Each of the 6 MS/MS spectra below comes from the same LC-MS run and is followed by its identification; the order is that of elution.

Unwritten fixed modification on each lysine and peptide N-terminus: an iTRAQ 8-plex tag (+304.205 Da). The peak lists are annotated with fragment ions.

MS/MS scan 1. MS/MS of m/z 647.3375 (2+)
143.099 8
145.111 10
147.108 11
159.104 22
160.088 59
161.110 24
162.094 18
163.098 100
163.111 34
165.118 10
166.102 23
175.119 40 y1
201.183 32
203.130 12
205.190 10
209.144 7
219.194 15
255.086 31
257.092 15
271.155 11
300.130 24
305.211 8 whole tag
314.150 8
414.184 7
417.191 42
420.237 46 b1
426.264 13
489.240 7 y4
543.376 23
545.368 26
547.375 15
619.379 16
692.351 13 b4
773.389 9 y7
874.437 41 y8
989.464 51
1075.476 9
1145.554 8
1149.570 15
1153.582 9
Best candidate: DTGNIGQER
Confidence: 99%
Chemical formula: C45[13C]7H88N17[15N]O20 | Calculated mass: 1292.6627 Da | Precursor error: -1.8 ppm | Intensity explained: 19% | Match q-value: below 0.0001

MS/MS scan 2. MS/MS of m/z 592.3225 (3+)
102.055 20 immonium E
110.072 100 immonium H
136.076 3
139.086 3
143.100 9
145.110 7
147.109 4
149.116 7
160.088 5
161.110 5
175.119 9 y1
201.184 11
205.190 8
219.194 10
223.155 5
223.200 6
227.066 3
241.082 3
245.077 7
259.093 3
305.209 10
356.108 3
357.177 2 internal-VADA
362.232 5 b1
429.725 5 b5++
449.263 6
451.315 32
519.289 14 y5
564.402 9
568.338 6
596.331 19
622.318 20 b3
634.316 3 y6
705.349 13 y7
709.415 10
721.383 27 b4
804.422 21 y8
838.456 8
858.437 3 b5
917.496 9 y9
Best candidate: GMEVHIVADAVSSR
Confidence: 90%
Chemical formula: C68[13C]7H127N22[15N]O24S | Calculated mass: 1773.9350 Da | Precursor error: +6.0 ppm | Intensity explained: 55% | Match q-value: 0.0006

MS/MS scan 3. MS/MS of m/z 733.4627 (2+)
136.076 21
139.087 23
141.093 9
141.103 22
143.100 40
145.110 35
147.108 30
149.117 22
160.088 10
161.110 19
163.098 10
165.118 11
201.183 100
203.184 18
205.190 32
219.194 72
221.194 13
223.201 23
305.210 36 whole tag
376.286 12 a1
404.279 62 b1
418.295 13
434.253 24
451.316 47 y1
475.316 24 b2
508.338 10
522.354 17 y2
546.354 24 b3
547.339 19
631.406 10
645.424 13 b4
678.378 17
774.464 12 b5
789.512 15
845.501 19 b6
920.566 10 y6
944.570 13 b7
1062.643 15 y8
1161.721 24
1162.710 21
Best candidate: VAAVEAVAK
Confidence: 99%
Chemical formula: C52[13C]14H116N16[15N]2O18 | Calculated mass: 1464.9125 Da | Precursor error: -1.2 ppm | Intensity explained: 32% | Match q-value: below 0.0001

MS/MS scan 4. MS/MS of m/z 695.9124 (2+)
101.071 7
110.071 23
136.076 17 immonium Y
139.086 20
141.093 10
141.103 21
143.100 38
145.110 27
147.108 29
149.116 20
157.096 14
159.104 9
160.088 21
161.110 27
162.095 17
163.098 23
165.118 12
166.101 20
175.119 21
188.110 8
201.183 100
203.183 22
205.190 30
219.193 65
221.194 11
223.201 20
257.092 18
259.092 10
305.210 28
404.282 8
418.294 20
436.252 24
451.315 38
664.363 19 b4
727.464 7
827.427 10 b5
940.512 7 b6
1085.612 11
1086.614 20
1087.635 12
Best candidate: ASNSYIK
Confidence: 90%
Chemical formula: C48[13C]14H103N15[15N]2O18 | Calculated mass: 1389.8077 Da | Precursor error: +1.8 ppm | Intensity explained: 6% | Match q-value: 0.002

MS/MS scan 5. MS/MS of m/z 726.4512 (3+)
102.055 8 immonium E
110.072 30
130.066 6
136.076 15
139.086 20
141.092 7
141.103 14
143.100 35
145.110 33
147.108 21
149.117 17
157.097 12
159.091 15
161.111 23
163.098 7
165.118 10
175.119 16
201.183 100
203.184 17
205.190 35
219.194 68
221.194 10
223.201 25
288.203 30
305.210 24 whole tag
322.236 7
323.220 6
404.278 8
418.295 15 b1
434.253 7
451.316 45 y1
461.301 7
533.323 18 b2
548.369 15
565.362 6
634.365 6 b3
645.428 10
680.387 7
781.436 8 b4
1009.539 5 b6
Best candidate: LDTFVESVVKK
Confidence: 90%
Chemical formula: C79[13C]21H169N22[15N]3O27 | Calculated mass: 2176.3235 Da | Precursor error: +3.8 ppm | Intensity explained: 17% | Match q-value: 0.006

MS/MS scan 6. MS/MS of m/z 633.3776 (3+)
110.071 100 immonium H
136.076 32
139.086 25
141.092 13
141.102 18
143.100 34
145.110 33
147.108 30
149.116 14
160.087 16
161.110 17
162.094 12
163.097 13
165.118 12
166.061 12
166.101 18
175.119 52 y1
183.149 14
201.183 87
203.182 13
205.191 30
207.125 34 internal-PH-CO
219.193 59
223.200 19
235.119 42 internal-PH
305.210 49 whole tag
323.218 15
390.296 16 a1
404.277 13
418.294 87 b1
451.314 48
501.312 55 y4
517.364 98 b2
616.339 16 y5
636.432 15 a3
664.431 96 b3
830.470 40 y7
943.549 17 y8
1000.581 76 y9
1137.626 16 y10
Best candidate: IVFPHGITLDLVNR
Confidence: 99%
Chemical formula: C81[13C]7H144N23[15N]O22 | Calculated mass: 1897.1092 Da | Precursor error: +0.9 ppm | Intensity explained: 57% | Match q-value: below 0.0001

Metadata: Source species: Acanthochromis polyacanthus. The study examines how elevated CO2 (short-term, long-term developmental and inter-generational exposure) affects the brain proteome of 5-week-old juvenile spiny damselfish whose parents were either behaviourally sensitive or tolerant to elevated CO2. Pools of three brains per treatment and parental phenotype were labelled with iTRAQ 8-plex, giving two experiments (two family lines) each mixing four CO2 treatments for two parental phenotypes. Recorded for this sample: material: whole brain; time: juvenile, 5 weeks old; extract: protein, tryptic peptides, SCX fractionated; mixed channels: control and elevated CO2 (short-term, long-term, inter-generational) for sensitive and tolerant parental phenotypes. Peptides were generated by digestion with trypsin. The instrument used was Q Exactive HF.